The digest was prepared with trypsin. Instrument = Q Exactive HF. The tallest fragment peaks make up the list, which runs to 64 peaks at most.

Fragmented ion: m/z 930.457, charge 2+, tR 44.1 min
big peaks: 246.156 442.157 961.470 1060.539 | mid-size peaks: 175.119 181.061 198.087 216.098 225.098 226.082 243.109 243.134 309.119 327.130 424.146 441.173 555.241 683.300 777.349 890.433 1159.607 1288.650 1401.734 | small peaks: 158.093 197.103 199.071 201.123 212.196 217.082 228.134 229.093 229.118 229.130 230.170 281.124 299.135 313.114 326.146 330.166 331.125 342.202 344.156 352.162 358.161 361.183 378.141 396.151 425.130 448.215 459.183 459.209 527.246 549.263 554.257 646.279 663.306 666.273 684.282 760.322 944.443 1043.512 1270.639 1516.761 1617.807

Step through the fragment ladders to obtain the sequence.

Precursor m/z 930.457 at 2+ works out to 1858.899 Da neutral mass.

y-ion series, C-terminus onward, starting at 19.018 (water plus a proton):
y1 175.119: +156.101 = R
y2 246.156: +71.037 = A
y3 361.183: +115.027 = D
y4 448.215: +87.032 = S
y5 549.263: +101.048 = T
y6 663.306: +114.043 = N
y7 777.349: +114.043 = N
y8 890.433: +113.084 = L/I
y9 961.470: +71.037 = A
y10 1060.539: +99.069 = V
y11 1159.607: +99.068 = V
y12 1288.650: +129.043 = E
y13 1401.734: +113.084 = L/I
y14 1516.761: +115.027 = D
y15 1617.807: +101.046 = T
Spacing between the final y ion and MH+: 242.10 = a mass that would fit N + Q

b ladder, read from the N-terminal end, beginning with a proton (1.007):
b2 243.109: +242.102 = a mass that would fit N + Q
b3 344.156: +101.047 = T
b4 459.183: +115.027 = D

What the steps support is {242.102}TDLEVVALNNTSDAR; they leave the rest open. L = Leu or Ile.

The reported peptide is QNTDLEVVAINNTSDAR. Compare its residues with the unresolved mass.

Gap 242.102 -> QN (242.102)
The peptide's calculated mass is 1858.902 Da.

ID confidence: near certain, 99%
Explained peaks: y1 175.119 | y2 246.156 | y3 361.183 | y4 448.215 | y5 549.263 | y6 663.306 | y7 777.349 | y8 890.433 | y9 961.470 | y10 1060.539 | y11 1159.607 | y12 1288.650 | y13 1401.734 | y14 1516.761 | y15 1617.807 | b2 243.109 | b3 344.156 | b4 459.183 | y1-NH3 158.093 | y2-NH3 229.130 | y6-NH3 646.279 | y7-NH3 760.322 | y9-NH3 944.443 | y10-NH3 1043.512 | y12-H2O 1270.639 | b2-H2O 225.098 | b2-NH3 226.082 | b3-H2O 326.146 | b3-NH3 327.130 | b4-H2O 441.173 | b4-NH3 442.157 | b5-H2O 554.257 | b5-NH3 555.241 | b6-H2O 683.300 | b6-NH3 684.282 | int NT-H2O 198.087 | int TD-H2O 199.071 | int DL-CO 201.123 | int NT 216.098 | int TD 217.082 | int IN 228.134 | int NN 229.093 | int DL 229.118 | int LE 243.134 | int NTD-H2O 313.114 | int TDL 330.166 | int NTD 331.125 | int LEV 342.202 | int DLE 358.161 | int TDLE 459.209